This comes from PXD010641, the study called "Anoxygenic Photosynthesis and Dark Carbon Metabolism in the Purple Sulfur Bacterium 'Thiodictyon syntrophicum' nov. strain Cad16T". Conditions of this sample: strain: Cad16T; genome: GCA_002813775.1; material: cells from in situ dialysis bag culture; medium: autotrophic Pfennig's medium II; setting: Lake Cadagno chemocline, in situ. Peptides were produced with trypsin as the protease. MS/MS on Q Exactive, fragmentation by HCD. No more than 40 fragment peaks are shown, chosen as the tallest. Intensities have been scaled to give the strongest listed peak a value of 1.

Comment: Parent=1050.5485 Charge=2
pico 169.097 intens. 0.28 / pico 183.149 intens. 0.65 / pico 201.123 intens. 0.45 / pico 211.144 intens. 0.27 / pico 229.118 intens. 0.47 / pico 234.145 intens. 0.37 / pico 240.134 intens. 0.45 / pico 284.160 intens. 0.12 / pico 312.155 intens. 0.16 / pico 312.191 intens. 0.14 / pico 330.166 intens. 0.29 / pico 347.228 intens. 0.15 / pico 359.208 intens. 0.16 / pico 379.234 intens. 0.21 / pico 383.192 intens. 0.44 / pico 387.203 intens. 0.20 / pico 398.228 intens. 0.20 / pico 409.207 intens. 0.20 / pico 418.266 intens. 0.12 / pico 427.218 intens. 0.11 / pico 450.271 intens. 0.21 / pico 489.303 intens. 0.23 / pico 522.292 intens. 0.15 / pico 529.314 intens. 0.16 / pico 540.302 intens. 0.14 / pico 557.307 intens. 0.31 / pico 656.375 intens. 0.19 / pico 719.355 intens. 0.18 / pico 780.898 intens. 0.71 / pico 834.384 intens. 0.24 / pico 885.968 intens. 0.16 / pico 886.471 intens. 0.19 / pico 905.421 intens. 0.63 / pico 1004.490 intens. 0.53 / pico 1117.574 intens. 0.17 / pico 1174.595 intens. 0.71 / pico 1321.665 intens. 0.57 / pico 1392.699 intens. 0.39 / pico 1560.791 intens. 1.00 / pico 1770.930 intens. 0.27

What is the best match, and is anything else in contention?
1. DLTPLPAAFGLVADDDAAISK	99%

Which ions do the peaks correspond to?
1560.79 = y16; 1174.60 = y12; 780.90 = y16(2+); 183.15 = internal PL-28; 905.42 = y9; 1321.67 = y13; 1004.49 = y10; 229.12 = b2; 201.12 = a2; 240.13 = internal PAA; 1392.70 = y14; 234.15 = y2; 557.31 = internal PAAFGL; 330.17 = b3; 169.10 = internal PA; 1770.93 = y18; 211.14 = internal PL; 834.38 = y8; 489.30 = y5; 450.27 = internal PLPAA; 379.23 = internal PLPA; 409.21 = b4-18; 387.20 = internal PAAF; 886.47 = y18(2+) iso1; 719.36 = y7; 1117.57 = y11; 312.16 = b3-18; 885.97 = y18(2+); 522.29 = b5-18; 347.23 = y3; 540.30 = b5; 312.19 = internal LTP; 418.27 = y4; 427.22 = b4